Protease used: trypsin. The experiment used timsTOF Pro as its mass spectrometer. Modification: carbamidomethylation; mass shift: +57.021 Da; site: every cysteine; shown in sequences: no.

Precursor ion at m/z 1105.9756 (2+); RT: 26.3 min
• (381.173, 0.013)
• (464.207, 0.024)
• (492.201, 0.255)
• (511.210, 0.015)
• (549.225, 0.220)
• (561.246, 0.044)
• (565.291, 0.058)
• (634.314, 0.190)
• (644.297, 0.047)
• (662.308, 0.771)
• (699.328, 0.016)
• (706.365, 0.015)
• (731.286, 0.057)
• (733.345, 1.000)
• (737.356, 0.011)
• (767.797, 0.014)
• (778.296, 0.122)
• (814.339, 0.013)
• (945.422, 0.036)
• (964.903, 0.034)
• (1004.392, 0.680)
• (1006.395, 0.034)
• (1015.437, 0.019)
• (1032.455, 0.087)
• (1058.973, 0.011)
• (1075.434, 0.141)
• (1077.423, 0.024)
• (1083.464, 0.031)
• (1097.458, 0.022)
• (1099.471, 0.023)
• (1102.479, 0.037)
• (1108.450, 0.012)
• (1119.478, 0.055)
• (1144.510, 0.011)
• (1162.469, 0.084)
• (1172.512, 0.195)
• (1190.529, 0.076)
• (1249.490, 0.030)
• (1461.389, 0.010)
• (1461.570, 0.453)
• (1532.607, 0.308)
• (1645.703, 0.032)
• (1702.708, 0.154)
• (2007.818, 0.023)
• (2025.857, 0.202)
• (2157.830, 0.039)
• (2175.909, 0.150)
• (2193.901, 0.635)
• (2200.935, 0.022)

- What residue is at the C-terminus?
  Lysine, i.e. K.

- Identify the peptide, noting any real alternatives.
  #1 QGPPEGIAPDSSAPEGCDDSPK, high

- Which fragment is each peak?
  381.173  internal GPPE
492.201  b5-NH3
549.225  b6-NH3
561.246  y5
565.291  internal PPEGIA
662.308  b7-NH3
731.286  y14++
733.345  b8-NH3
778.296  y7
814.339  y16-H2O++
945.422  b10-NH3
964.903  y19++
1004.392  y9
1032.455  b11-NH3
1075.434  y10
1097.458  prec-NH3++
1119.478  b12-NH3
1162.469  y11
1190.529  b13-NH3
1249.490  y12
1461.570  y14
1532.607  y15
1645.703  y16
1702.708  y17
2007.818  y20-H2O
2025.857  y20

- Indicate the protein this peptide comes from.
  Cell wall mannoprotein PIR1-like C-terminal domain-containing protein (PDIGIT_LOCUS14447, A0A9W4XRT4), residues 20 to 41.

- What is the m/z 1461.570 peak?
  Ion: y14. m/z: 1461.570. Corresponds to the last 14 residues (PDSSAPEGCDDSPK), charge 1+.

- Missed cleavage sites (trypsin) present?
  There are none.

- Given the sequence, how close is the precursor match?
  That is an error of -3.0 ppm, since the calculated m/z is 1105.9790.